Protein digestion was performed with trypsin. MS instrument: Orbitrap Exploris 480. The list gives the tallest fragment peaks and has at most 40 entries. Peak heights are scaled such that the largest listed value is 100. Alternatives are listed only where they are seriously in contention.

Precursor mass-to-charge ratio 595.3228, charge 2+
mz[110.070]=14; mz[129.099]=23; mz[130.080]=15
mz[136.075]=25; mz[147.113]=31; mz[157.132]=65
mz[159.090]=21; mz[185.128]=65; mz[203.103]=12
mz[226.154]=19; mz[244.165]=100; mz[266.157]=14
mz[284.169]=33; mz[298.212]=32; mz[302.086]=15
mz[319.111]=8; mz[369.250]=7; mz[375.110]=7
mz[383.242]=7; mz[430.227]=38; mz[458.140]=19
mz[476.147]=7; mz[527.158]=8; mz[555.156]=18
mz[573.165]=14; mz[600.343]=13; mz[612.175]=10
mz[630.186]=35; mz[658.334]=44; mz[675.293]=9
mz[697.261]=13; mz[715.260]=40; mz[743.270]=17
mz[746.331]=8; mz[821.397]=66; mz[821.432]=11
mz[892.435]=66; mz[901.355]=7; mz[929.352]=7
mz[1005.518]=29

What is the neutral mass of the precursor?
First m/z − 1.00728, then × 2: 1188.631 Da.

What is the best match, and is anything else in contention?
1. ALLAYGSMVHK (prob. 0.99)

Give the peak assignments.
110.070 Imm-H; 136.075 Imm-Y; 147.113 y1; 157.132 a2; 185.128 b2; 284.169 y2; 298.212 b3; 369.250 b4; 383.242 y3; 658.334 y6; 821.397 y7; 892.435 y8; 1005.518 y9

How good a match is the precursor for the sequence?
Theoretical m/z 595.3235; mass error -1.2 ppm.

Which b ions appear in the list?
b2, b3 and b4.

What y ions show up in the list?
y1, y2, y3, y6, y7, y8 and y9.

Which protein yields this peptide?
Guanylate cyclase (EOD39_8564, A0A662YZ26, Acipenser ruthenus), residues 1716 to 1726 (shared; other genes: 1).